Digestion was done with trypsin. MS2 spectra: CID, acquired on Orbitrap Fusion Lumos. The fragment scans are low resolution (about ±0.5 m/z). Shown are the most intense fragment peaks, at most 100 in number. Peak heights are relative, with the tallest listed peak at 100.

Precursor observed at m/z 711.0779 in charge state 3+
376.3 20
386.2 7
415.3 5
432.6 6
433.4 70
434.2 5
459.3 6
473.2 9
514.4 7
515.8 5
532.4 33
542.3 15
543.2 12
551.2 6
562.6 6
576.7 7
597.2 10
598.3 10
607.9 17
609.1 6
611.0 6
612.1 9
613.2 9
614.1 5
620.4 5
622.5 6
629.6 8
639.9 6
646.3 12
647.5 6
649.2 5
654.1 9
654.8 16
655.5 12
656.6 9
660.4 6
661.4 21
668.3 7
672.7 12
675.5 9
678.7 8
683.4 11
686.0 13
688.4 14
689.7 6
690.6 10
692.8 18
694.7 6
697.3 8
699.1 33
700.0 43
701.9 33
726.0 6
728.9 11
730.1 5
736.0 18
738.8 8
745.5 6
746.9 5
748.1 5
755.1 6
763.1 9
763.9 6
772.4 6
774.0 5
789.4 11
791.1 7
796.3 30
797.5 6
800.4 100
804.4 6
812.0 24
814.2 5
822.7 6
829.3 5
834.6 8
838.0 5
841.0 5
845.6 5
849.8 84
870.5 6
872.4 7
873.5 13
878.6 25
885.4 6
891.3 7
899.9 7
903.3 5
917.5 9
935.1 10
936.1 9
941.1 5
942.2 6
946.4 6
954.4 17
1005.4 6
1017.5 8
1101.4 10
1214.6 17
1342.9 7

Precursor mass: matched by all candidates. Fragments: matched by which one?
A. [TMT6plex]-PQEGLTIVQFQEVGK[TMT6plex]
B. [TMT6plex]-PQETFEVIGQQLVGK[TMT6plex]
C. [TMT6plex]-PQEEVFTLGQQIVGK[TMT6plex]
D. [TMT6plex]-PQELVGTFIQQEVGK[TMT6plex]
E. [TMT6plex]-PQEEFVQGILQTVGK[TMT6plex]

D ([TMT6plex]-PQELVGTFIQQEVGK[TMT6plex]).

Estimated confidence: firm, 99%
Peak labels: 376.3 y1 | 433.4 y2 | 532.4 y3 | 661.4 y4 | 789.4 y5 | 917.5 y6 | 515.8 y7++ | 639.9 y9++ | 697.3 b4 | 796.3 b5 | 954.4 b7 | 1214.6 b9 | 607.9 b9++ | 1342.9 b10 | 736.0 b11++ | 800.4 b12++ | 849.8 b13++ | 878.6 b14++ | 415.3 y2-H2O | 542.3 b8-H2O++ | 434.2 y2 M+1